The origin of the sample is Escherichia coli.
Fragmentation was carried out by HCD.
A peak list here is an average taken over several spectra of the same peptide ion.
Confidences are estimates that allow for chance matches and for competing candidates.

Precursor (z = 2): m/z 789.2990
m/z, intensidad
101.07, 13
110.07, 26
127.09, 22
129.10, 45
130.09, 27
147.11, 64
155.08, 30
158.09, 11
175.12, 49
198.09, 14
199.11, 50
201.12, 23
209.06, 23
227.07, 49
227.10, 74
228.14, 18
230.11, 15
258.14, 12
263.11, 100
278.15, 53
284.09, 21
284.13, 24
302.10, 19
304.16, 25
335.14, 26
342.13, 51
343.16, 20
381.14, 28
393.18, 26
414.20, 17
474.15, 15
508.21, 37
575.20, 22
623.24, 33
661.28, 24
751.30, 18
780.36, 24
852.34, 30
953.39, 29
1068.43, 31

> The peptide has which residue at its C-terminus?
Lysine, K.

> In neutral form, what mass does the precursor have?
1576.583 Da, where the mass equals 2 times (m/z − 1.00728).

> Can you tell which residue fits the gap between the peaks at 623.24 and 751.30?
The spacing of 128.06 matches glutamine (Q), whose residue mass is 128.06.

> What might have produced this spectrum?
E(-18.01)N(+0.98)GPEDTTQDDDMK
Chance of being right: 99%

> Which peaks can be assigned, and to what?
m/z 147.11: y1+
m/z 278.15: y2+
m/z 342.13: int PED
m/z 227.07: b2+
m/z 129.10: y1-H2O+
m/z 508.21: y4+
m/z 623.24: y5+
m/z 1068.43: y9+
m/z 852.34: y7+
m/z 953.39: y8+
m/z 381.14: b4+
m/z 130.09: y1-NH3+
m/z 393.18: y3+
m/z 284.13: int GPE
m/z 209.06: b2-H2O+
m/z 284.09: b3+
m/z 751.30: y6+
m/z 474.15: int QDDD
m/z 101.07: Q immonium

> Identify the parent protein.
RNA polymerase sigma factor RpoS (rpoS, P13445), residues 243 to 256.

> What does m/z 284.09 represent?
You are looking at b3+ at m/z 284.09, which corresponds to the first 3 residues (ENG), charge 1+.